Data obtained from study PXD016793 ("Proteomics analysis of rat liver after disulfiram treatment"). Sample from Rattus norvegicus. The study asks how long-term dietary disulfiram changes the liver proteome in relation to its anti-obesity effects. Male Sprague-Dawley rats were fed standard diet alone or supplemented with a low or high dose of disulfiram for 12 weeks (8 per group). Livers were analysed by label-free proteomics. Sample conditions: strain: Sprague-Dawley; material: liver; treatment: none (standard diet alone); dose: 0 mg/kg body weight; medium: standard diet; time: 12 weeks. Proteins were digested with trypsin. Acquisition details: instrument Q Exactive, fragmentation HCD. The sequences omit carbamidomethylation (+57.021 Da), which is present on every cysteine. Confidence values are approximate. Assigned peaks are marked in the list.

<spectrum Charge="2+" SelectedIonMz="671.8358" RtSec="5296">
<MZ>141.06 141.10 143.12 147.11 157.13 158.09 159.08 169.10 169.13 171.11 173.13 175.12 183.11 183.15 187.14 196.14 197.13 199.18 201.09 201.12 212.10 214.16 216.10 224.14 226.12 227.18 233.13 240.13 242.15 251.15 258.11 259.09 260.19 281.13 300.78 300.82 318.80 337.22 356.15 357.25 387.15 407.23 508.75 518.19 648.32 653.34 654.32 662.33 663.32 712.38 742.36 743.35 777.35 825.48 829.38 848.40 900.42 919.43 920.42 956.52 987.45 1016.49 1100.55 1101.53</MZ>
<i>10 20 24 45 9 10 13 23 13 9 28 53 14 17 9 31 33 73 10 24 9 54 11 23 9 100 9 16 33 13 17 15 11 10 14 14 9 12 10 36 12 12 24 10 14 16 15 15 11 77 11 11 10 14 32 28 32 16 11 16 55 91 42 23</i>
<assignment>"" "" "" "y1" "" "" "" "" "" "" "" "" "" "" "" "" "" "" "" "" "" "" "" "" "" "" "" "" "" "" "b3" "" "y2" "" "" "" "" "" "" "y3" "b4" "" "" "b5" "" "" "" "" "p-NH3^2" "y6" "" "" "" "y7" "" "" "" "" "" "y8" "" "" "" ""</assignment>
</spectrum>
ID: GAEEMLPEEPLK
Reliability: 0.90
Modifications: none
Explained intensity: 17%
Bonds covered: 7 of 11
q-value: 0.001